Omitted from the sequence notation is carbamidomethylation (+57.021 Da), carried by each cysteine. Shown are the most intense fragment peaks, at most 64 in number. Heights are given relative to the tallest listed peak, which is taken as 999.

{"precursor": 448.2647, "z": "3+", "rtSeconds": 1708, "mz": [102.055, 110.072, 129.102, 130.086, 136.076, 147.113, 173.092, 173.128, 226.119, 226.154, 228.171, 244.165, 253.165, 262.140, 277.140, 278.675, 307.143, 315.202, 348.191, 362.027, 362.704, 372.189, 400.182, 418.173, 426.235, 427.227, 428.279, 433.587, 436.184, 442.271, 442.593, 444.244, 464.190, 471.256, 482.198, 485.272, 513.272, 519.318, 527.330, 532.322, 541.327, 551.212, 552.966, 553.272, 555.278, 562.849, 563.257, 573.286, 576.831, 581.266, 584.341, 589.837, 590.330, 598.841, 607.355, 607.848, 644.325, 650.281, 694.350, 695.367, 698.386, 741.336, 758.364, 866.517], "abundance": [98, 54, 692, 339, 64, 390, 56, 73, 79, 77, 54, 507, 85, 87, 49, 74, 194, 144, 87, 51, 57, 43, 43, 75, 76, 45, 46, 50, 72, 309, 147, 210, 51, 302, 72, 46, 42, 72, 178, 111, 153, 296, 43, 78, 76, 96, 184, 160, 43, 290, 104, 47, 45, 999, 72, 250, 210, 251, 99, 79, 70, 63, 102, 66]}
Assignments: y1 147.113; y2 262.140; b10^2 541.327; b11^2 598.841; y1-18 129.102; y1-17 130.086; y3-18^2 173.092; b2-17 253.165; b8-17 866.517; b10-18^2 532.322; b11-18^2 589.837; b11-17^2 590.330; precursor-17^3 442.593
Possible sequences:
  LRVLARSSPTDK	90%
Chemical formula: C57H103N19O18
Bond coverage: 2 of 11
Order not shown by the fragments: L1-T10
Probable co-eluting peptide: VKGADINAEEAPK [z=3] - b2 228.171; y2 244.165; y3 315.202; y4 444.244; b5 471.256; y5 573.286; b6 584.341; y6 644.325; b7 698.386; y7 758.364

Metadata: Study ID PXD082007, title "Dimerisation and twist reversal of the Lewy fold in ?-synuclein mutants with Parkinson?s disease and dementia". This sample is of Homo sapiens origin. The peptides result from digestion with trypsin. The spectra were recorded with HCD fragmentation.